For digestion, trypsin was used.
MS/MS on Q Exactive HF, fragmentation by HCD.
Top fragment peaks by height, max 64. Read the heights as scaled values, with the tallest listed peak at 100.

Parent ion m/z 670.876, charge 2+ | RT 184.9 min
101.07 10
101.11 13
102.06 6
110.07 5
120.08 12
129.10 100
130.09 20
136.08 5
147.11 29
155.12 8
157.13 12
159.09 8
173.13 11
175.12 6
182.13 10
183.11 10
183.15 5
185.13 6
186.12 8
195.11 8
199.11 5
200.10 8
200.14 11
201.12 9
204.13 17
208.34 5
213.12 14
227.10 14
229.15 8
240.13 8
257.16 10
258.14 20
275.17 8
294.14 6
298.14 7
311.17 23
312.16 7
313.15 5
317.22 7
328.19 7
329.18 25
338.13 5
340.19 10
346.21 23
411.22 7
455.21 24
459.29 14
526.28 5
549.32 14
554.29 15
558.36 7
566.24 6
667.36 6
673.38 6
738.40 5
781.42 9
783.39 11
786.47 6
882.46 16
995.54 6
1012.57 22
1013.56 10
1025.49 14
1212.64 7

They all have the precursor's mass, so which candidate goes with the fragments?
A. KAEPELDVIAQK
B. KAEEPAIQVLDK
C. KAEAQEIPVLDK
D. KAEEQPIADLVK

Answer: A

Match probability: 99%
Identified fragments: 147.11 (y1) | 275.17 (y2) | 346.21 (y3) | 459.29 (y4) | 558.36 (y5) | 673.38 (y6) | 786.47 (y7) | 1012.57 (y9) | 1212.64 (y11) | 200.14 (b2) | 329.18 (b3) | 783.39 (b7) | 882.46 (b8) | 995.54 (b9) | 129.10 (y1-H2O) | 130.09 (y1-NH3) | 257.16 (y2-H2O) | 258.14 (y2-NH3) | 182.13 (b2-H2O) | 183.11 (b2-NH3) | 311.17 (b3-H2O) | 312.16 (b3-NH3) | 101.11 (a1) | 298.14 (internal-AEP) | 328.19 (internal-LDV) | 340.19 (internal-PEL) | 455.21 (internal-PELD) | 554.29 (internal-PELDV) | 667.36 (internal-PELDVI) | 101.07 (Q immonium) | 102.06 (E immonium)